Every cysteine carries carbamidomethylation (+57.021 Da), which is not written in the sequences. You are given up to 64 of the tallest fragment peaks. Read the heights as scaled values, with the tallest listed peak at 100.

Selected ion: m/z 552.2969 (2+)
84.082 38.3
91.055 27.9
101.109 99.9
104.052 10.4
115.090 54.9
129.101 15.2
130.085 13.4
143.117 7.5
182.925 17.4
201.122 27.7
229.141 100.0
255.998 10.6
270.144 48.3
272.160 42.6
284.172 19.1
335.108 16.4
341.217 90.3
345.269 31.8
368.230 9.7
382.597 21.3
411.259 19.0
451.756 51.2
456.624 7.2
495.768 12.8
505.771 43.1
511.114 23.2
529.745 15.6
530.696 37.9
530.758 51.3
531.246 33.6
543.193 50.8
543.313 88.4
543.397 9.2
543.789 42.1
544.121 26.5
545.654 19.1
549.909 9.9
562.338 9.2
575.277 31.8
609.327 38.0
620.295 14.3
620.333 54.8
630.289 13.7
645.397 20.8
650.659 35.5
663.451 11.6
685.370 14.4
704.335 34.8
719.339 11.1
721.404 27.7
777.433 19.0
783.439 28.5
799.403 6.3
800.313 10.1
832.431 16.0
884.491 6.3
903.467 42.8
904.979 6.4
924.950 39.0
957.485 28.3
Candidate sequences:
1. SLALAAAAEHK plus a sodium ion in place of a proton (+21.982 Da), site not determined - 40%
2. none of these - 60%
Neutral mass: 1102.579 Da
Explained peaks:
m/z 284.172: y2
m/z 719.339: y7
m/z 832.431: y8
m/z 903.467: y9
m/z 201.122: b2
m/z 272.160: b3
m/z 957.485: b10
m/z 129.101: y1-H2O
m/z 130.085: y1-NH3
m/z 84.082: immonium K-NH3
m/z 101.109: immonium K

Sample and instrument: Proteins were cut into peptides with trypsin. Frag. method: CID.